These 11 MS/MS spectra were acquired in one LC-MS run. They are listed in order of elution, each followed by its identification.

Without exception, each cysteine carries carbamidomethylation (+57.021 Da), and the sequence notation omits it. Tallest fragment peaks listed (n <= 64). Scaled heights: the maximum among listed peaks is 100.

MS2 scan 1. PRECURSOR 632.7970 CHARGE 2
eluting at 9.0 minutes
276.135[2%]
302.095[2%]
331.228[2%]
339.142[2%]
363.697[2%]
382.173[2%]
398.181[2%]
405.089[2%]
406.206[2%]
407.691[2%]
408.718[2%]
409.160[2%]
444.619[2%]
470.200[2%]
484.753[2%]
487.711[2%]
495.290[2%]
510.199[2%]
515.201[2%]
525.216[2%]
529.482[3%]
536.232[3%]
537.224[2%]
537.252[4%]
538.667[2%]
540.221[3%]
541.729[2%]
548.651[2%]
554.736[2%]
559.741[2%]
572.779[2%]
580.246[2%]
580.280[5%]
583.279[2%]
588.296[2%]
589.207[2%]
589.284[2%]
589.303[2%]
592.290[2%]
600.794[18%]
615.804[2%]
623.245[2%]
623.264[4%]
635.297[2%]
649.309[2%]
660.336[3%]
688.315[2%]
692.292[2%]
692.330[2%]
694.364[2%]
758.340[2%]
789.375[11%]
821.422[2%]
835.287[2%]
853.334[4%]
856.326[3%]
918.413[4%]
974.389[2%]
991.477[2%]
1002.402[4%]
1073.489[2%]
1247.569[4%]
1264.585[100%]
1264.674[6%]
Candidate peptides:
1. KM(+15.99)AEEEVEAGR - 0.90
Error: +2.3 ppm
Explained intensity: 53%
Protein's organism: Brucella abortus
Measured neutral mass: 1263.579 Da
Peaks accounted for:
| m/z | ion |
|---|---|
| 660.336 | y6 |
| 789.375 | y7 |
| 918.413 | y8 |
| 276.135 | b2 |
| 559.741 | y10-H2O++ |
| 537.224 | b10-NH3++ |
| 600.794 | parent-CH4SO++ |
| 1264.585 | parent |

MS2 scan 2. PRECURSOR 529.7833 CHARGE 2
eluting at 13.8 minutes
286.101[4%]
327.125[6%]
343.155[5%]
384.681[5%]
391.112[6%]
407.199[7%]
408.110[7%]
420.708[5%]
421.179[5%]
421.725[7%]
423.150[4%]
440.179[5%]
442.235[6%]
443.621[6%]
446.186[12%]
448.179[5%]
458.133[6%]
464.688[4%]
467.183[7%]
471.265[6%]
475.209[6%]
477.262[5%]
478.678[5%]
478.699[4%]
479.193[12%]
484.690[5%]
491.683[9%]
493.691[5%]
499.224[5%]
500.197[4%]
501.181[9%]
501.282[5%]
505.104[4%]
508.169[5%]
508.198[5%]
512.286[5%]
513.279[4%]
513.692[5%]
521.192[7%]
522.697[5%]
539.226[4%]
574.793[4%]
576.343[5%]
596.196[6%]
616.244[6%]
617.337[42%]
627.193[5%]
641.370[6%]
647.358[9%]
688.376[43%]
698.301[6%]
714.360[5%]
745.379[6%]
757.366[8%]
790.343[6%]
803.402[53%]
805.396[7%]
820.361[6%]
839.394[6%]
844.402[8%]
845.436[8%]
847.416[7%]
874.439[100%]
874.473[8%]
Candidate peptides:
1. AIADASGAQVR - 0.90
Error: +0.4 ppm
Explained intensity: 42%
Protein's organism: Brucella abortus
Measured neutral mass: 1057.552 Da
Peaks accounted for:
| m/z | ion |
|---|---|
| 617.337 | y6 |
| 688.376 | y7 |
| 803.402 | y8 |
| 874.439 | y9 |
| 442.235 | b5 |
| 513.279 | y5-NH3 |

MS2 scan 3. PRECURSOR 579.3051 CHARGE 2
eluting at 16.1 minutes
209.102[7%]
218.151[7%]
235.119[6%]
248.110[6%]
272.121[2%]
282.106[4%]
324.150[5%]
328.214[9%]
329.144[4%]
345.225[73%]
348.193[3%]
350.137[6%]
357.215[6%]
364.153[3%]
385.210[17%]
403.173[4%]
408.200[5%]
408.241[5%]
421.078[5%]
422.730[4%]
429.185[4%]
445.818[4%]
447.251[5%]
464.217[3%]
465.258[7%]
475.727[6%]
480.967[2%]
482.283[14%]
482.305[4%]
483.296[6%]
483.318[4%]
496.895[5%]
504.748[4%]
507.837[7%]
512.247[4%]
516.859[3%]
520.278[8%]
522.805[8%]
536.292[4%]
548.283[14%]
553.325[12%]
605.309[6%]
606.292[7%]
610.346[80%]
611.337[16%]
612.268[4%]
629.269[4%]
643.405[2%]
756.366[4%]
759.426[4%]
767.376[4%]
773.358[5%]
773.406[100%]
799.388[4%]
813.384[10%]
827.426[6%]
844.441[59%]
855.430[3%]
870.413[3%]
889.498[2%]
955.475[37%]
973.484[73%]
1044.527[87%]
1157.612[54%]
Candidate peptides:
1. LAEAYGAHGIR - 0.99
Error: -2.8 ppm
Explained intensity: 75%
Protein's organism: Brucella abortus
Measured neutral mass: 1156.596 Da
Peaks accounted for:
| m/z | ion |
|---|---|
| 345.225 | y3 |
| 482.283 | y4 |
| 553.325 | y5 |
| 610.346 | y6 |
| 773.406 | y7 |
| 844.441 | y8 |
| 422.730 | y8++ |
| 973.484 | y9 |
| 1044.527 | y10 |
| 385.210 | b4 |
| 813.384 | b8 |
| 870.413 | b9 |
| 465.258 | y4-NH3 |
| 536.292 | y5-NH3 |
| 756.366 | y7-NH3 |
| 827.426 | y8-NH3 |
| 955.475 | y9-H2O |
| 357.215 | a4 |
| 1157.612 | parent |
| 209.102 | int. AH |
| 364.153 | int. EAY |

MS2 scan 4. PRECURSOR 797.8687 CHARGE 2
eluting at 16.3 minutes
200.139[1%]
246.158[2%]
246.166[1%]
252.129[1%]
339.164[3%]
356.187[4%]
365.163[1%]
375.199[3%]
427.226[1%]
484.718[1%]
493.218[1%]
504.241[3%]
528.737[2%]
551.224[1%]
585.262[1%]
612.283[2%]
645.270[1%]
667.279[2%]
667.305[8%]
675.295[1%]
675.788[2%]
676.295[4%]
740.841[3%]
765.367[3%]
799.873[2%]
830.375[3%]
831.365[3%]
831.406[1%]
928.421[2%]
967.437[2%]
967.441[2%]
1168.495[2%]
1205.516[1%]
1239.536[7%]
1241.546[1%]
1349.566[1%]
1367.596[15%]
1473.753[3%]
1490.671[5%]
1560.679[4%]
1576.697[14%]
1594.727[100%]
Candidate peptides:
1. NLQANSHYYEEAR - 0.99
Error: +3.5 ppm
Explained intensity: 75%
Protein's organism: Brucella abortus
Measured neutral mass: 1593.723 Da
Peaks accounted for:
| m/z | ion |
|---|---|
| 246.158 | y2 |
| 375.199 | y3 |
| 504.241 | y4 |
| 667.305 | y5 |
| 830.375 | y6 |
| 967.437 | y7 |
| 1168.495 | y9 |
| 1239.536 | y10 |
| 1367.596 | y11 |
| 740.841 | y12++ |
| 356.187 | b3 |
| 427.226 | b4 |
| 765.367 | b7 |
| 928.421 | b8 |
| 1349.566 | b11 |
| 675.295 | b11++ |
| 675.788 | y11-NH3++ |
| 339.164 | b3-NH3 |
| 200.139 | a2 |
| 1594.727 | parent |
| 551.224 | int. SHYY |

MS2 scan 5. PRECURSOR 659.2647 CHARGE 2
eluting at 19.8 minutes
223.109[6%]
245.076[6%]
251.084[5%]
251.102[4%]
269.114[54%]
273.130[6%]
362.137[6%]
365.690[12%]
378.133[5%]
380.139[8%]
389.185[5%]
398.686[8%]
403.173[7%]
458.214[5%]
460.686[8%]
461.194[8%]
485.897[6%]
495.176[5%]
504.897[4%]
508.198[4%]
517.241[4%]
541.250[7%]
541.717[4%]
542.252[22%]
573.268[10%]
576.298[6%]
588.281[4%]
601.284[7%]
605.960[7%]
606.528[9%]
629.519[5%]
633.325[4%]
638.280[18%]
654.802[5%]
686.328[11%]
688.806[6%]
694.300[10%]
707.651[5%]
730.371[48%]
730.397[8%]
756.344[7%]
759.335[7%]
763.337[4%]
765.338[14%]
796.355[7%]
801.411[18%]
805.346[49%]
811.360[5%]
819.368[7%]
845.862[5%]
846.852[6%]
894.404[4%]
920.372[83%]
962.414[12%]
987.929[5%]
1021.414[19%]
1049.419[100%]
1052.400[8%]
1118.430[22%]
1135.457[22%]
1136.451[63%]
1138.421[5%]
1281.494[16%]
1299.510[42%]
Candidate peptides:
1. RQEEDFDESY - 0.90
Error: -0.6 ppm
Explained intensity: 48%
Protein's organism: Brucella abortus
Measured neutral mass: 1316.515 Da
Peaks accounted for:
| m/z | ion |
|---|---|
| 269.114 | y2 |
| 805.346 | b6 |
| 403.173 | b6++ |
| 920.372 | b7 |
| 460.686 | b7++ |
| 1049.419 | b8 |
| 1136.451 | b9 |
| 251.102 | y2-H2O |
| 380.139 | y3-H2O |
| 495.176 | y4-H2O |
| 1118.430 | b9-H2O |
| 1021.414 | a8 |
| 245.076 | int. ED |

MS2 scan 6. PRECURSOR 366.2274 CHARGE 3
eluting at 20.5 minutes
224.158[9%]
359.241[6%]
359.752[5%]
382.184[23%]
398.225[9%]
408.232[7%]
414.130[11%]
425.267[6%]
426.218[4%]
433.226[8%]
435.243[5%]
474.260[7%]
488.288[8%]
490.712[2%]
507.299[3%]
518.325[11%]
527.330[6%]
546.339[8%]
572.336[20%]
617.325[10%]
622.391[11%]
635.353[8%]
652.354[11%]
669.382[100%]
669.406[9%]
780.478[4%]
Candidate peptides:
1. VLSKPFHLR - 0.90
Error: +4.6 ppm
Explained intensity: 54%
Protein's organism: Brucella abortus
Measured neutral mass: 1095.660 Da
Peaks accounted for:
| m/z | ion |
|---|---|
| 425.267 | y3 |
| 572.336 | y4 |
| 669.382 | y5 |
| 408.232 | y3-NH3 |
| 652.354 | y5-NH3 |
| 382.184 | int. PFH |

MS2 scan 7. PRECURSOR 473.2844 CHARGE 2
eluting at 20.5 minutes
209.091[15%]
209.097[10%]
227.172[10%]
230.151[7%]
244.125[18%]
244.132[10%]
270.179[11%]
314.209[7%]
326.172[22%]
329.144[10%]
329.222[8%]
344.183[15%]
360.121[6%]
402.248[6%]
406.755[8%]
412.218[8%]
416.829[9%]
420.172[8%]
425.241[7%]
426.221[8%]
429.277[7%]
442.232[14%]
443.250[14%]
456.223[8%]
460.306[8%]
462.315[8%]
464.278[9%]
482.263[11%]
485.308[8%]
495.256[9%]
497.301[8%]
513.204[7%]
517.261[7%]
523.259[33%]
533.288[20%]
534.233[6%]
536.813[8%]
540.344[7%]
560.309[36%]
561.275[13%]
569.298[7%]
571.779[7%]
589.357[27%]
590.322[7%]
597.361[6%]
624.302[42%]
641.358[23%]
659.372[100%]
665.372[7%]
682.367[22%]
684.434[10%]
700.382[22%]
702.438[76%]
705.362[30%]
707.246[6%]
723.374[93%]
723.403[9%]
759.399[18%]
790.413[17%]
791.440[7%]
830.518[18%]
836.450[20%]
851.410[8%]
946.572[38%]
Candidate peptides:
1. DKLETLVK - 0.98
Error: -0.0 ppm
Explained intensity: 19%
Protein's organism: Brucella abortus
Measured neutral mass: 944.554 Da
Peaks accounted for:
| m/z | ion |
|---|---|
| 460.306 | y4 |
| 589.357 | y5 |
| 702.438 | y6 |
| 244.132 | b2 |
| 700.382 | b6 |
| 684.434 | y6-H2O |
| 569.298 | b5-H2O |
| 682.367 | b6-H2O |
| 329.222 | a3 |
| 464.278 | parent-H2O++ |

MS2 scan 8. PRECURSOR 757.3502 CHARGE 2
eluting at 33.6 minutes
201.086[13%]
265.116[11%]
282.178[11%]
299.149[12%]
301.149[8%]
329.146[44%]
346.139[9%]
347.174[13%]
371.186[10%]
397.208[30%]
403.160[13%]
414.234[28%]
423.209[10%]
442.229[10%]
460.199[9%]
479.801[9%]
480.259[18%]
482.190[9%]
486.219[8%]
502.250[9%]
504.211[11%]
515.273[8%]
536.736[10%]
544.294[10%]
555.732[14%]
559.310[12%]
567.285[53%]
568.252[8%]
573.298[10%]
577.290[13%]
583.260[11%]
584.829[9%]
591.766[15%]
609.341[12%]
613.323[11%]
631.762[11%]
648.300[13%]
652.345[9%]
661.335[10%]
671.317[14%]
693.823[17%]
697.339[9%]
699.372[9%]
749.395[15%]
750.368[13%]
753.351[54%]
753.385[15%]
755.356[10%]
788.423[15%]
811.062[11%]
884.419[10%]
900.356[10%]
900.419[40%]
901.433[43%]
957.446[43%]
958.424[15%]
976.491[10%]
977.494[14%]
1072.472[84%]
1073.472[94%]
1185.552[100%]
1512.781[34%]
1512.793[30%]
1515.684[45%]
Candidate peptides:
1. AGEALDGFGESFSAR - 0.99
Error: +0.9 ppm
Explained intensity: 46%
Protein's organism: Brucella abortus
Measured neutral mass: 1512.686 Da
Peaks accounted for:
| m/z | ion |
|---|---|
| 480.259 | y4 |
| 567.285 | y5 |
| 753.351 | y7 |
| 900.419 | y8 |
| 957.446 | y9 |
| 1072.472 | y10 |
| 536.736 | y10++ |
| 1185.552 | y11 |
| 329.146 | b4 |
| 442.229 | b5 |
| 301.149 | a4 |
| 414.234 | a5 |
| 1073.472 | y10 13C |

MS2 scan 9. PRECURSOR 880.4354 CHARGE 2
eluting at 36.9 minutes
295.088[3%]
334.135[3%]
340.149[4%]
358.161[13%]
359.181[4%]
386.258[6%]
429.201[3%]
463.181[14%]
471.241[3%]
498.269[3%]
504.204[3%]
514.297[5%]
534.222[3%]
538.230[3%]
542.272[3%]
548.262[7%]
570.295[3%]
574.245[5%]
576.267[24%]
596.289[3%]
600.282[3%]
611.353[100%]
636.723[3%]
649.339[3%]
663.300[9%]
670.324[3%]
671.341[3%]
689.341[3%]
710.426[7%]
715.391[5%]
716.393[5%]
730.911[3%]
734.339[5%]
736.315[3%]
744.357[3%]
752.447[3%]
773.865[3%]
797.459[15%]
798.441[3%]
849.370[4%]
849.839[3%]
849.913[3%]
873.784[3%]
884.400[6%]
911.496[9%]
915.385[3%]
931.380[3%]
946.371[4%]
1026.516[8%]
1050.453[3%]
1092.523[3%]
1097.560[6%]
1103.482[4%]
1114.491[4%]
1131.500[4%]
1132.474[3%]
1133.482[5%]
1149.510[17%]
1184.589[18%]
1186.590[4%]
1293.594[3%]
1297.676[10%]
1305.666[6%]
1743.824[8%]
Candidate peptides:
1. AFDEISADNSVPEPLR - 0.99
Error: +7.8 ppm
Explained intensity: 65%
Protein's organism: Brucella abortus
Measured neutral mass: 1758.856 Da
Peaks accounted for:
| m/z | ion |
|---|---|
| 514.297 | y4 |
| 611.353 | y5 |
| 710.426 | y6 |
| 797.459 | y7 |
| 911.496 | y8 |
| 1026.516 | y9 |
| 1097.560 | y10 |
| 1184.589 | y11 |
| 1297.676 | y12 |
| 649.339 | y12++ |
| 334.135 | b3 |
| 463.181 | b4 |
| 576.267 | b5 |
| 663.300 | b6 |
| 734.339 | b7 |
| 849.370 | b8 |
| 1050.453 | b10 |
| 1149.510 | b11 |
| 946.371 | b9-NH3 |
| 1131.500 | b11-H2O |
| 1132.474 | b11-NH3 |
| 340.149 | int. DEI-H2O |
| 358.161 | int. DEI |

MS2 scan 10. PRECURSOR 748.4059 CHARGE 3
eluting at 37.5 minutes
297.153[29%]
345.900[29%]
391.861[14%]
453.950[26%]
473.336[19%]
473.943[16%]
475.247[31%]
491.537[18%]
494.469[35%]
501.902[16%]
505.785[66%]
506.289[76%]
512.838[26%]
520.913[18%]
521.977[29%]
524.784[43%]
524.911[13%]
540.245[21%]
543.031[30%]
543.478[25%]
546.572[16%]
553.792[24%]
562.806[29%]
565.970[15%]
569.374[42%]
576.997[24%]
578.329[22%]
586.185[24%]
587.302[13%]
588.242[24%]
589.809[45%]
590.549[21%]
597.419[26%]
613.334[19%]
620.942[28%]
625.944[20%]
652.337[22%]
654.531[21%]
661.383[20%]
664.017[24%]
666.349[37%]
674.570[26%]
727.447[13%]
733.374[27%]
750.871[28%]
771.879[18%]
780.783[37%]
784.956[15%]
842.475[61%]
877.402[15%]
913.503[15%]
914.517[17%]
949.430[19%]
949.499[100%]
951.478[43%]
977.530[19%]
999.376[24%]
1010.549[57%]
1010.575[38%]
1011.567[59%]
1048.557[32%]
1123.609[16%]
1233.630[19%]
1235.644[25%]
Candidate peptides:
1. AAGHPIISMAVGQPADSAPVVVR - 0.90
Error: +3.0 ppm
Explained intensity: 35%
Protein's organism: Brucella abortus
Measured neutral mass: 2242.196 Da
Peaks accounted for:
| m/z | ion |
|---|---|
| 569.374 | y5 |
| 727.447 | y7 |
| 842.475 | y8 |
| 913.503 | y9 |
| 1010.575 | y10 |
| 505.785 | y10++ |
| 949.499 | b10 |
| 475.247 | b10++ |
| 1048.557 | b11 |
| 524.784 | b11++ |
| 1233.630 | b13 |
| 589.809 | y12-NH3++ |
| 297.153 | int. QPA |
| 613.334 | int. PIISMA |
| 506.289 | y10++ 13C |

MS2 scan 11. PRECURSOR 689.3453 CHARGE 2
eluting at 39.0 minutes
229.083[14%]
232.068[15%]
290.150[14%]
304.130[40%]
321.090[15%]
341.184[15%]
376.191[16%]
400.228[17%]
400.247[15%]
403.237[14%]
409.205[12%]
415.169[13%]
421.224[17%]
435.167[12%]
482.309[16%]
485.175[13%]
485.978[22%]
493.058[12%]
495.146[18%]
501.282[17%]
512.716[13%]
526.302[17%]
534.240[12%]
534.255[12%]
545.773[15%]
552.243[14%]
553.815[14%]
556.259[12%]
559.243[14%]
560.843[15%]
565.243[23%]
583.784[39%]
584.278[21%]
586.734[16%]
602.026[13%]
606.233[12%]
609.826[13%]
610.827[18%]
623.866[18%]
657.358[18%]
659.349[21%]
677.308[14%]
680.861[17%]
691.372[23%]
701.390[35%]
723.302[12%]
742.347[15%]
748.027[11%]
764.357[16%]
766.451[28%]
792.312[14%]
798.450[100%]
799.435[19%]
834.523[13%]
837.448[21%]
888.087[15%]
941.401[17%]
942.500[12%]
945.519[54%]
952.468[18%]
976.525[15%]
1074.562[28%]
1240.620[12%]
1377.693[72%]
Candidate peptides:
1. M(+15.99)GVEFPQAVIDR - 0.99
Error: +0.2 ppm
Explained intensity: 32%
Protein's organism: Brucella abortus
Measured neutral mass: 1376.676 Da
Peaks accounted for:
| m/z | ion |
|---|---|
| 290.150 | y2 |
| 403.237 | y3 |
| 701.390 | y6 |
| 798.450 | y7 |
| 945.519 | y8 |
| 1074.562 | y9 |
| 304.130 | b3 |
| 677.308 | b6 |
| 415.169 | b4-H2O |
| 1377.693 | parent |
| 376.191 | int. VEF |

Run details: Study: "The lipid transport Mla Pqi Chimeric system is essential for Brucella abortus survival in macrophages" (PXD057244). Sample organism: Brucella abortus. Sample conditions: material: cell lysate; extract: Strep-tag affinity pull-down of MpcA (MagStrep XT beads). Enzymatic digestion was performed using trypsin. Acquisition was done on timsTOF Pro.